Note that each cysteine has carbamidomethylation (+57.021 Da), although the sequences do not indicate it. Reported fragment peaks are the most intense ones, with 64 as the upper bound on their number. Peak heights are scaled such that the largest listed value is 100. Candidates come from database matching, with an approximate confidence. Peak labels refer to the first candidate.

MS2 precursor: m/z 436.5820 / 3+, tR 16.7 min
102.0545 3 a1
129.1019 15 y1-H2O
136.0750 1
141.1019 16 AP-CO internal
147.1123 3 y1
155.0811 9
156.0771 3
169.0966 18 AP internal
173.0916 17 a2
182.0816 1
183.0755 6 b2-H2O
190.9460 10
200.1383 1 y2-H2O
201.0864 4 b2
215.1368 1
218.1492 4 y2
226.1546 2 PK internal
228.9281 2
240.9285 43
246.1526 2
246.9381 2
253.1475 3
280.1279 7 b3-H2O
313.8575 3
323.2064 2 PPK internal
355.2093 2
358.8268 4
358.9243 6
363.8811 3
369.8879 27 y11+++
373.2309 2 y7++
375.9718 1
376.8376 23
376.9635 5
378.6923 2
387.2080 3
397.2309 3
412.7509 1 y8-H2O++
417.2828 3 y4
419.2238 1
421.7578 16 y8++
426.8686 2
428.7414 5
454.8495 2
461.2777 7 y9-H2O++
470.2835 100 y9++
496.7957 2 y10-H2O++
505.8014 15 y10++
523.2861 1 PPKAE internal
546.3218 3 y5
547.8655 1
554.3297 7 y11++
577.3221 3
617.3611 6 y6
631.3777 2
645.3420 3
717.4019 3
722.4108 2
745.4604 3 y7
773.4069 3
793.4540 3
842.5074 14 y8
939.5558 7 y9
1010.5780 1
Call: EAPAPPKAEAKAK - firm
PTMs: none
Precursor error: -0.3 ppm
Bonds covered: 10 of 12
Protein match: Large ribosomal subunit protein uL23 (RPL23A, P62750)
Position in protein: 8-20
Neutral mass: 1306.724 Da
Order not shown by the fragments: E1-A2, A10-K11

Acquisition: The analysed material came from Homo sapiens. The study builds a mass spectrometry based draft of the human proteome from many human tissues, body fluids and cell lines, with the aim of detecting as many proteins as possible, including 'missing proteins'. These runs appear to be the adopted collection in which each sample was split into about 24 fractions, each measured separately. The protease used was trypsin. Fragmentation = HCD.